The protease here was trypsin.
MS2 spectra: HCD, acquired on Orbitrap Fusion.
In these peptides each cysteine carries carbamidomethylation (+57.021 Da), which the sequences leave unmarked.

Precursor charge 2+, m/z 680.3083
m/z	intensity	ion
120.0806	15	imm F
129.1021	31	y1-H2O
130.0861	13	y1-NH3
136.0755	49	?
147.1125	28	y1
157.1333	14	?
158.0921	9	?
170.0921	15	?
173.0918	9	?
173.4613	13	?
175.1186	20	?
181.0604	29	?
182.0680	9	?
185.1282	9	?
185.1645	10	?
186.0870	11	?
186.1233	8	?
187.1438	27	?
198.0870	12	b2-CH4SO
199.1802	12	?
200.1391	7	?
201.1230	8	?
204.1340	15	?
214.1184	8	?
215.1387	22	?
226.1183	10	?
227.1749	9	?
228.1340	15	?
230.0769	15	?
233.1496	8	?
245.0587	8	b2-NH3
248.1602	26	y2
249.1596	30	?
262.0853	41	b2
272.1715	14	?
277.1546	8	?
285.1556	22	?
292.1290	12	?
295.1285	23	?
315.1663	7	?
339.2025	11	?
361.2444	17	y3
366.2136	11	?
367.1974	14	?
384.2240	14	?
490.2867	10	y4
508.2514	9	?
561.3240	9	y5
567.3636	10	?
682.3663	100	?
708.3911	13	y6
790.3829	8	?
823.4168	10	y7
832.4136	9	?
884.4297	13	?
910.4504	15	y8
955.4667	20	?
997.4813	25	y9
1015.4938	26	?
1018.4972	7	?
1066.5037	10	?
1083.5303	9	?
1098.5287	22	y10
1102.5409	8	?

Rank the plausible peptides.
NM[+15.9949]TSSDFAEITK
Estimated confidence: very strong, 99%

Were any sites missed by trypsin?
The peptide contains none.